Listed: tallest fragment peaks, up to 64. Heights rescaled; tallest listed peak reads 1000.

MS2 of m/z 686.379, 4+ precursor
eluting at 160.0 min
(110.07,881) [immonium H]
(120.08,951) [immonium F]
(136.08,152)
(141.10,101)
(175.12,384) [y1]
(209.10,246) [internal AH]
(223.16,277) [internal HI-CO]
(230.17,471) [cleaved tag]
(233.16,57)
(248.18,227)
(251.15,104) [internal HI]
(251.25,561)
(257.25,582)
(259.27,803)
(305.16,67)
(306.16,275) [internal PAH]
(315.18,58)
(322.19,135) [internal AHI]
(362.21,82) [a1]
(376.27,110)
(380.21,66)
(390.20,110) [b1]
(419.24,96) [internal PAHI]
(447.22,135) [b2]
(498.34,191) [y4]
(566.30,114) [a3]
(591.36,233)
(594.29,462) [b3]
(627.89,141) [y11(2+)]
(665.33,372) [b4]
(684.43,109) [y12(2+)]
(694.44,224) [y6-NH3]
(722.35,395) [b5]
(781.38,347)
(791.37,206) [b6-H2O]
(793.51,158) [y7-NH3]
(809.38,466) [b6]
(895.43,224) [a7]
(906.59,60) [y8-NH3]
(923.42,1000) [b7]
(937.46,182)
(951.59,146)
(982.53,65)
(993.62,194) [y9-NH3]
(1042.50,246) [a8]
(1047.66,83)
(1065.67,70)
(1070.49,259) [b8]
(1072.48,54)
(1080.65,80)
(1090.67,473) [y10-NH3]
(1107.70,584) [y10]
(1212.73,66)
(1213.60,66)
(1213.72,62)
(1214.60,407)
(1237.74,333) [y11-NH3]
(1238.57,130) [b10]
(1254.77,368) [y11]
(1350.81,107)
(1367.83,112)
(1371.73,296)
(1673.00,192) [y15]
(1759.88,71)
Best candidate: [+229.1629]-C[+57.0215]GFAGSNFPAHIFPSLVGRPIIR, probability 0.99
Molecular formula: C124[13C]4H197N34[15N]O30S
Calculated monoisotopic mass: 2741.4791 Da
Share of listed intensity explained: 68%
Backbone bonds with an ion: 14 of 22
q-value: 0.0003
From protein: Actin-related protein 2 (MGAL_10B061565, A0A8B6EGI0)
Location: 20-42
Precursor neutral mass: 2741.487 Da

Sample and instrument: In terms of species, the sample is from Mytilus galloprovincialis. The sample: run type: fraction series; material: gills; mixed conditions: control, solvent control (acetone) and TDCPP 10 µg/L at 7 and 28 days; extract: high pH reversed-phase peptide fraction; fraction: fraction 8. The protein sample was treated with trypsin for digestion. The data come from LTQ Orbitrap Elite.